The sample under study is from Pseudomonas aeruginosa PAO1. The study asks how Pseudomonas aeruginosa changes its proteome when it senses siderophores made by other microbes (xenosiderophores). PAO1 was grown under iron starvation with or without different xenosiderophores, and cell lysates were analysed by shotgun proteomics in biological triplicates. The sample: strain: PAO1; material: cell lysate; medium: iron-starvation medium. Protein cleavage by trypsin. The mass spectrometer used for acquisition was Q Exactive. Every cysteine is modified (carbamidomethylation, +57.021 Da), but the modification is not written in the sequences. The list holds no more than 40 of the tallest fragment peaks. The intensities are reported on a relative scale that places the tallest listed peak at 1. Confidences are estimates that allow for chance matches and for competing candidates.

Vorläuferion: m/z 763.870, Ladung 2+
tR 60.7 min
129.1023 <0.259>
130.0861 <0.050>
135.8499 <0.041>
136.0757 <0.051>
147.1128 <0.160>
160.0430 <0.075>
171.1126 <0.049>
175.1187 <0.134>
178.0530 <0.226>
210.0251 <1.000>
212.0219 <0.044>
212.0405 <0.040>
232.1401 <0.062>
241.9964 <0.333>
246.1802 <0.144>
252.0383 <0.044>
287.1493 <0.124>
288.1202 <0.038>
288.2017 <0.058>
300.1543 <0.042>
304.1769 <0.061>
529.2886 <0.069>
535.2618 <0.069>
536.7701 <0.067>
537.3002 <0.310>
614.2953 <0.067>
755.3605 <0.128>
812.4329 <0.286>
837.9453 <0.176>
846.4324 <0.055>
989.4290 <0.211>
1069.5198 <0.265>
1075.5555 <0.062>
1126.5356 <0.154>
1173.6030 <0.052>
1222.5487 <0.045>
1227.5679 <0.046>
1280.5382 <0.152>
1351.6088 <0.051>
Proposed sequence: LGETGPCPQNQLGR, 0.95
Modifications: only the fixed ones
Chemical formula: C62H103N21O22S
Bonds covered: 7 of 13
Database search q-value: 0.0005
From protein: Probable transcriptional regulator (PA1603, Q9I3B8)
Residues: 47-60
Order not shown by the fragments: L1-G2, P6-C7, P8-L12
Peak labels:
- b2, 171.11
- y1, 175.12
- y2, 232.14
- int. GET, 288.12
- b3, 300.15
- y9++, 535.26
- y11++, 614.30
- p-NH3++, 755.36
- y7, 812.43
- y9, 1069.52
- y10, 1126.54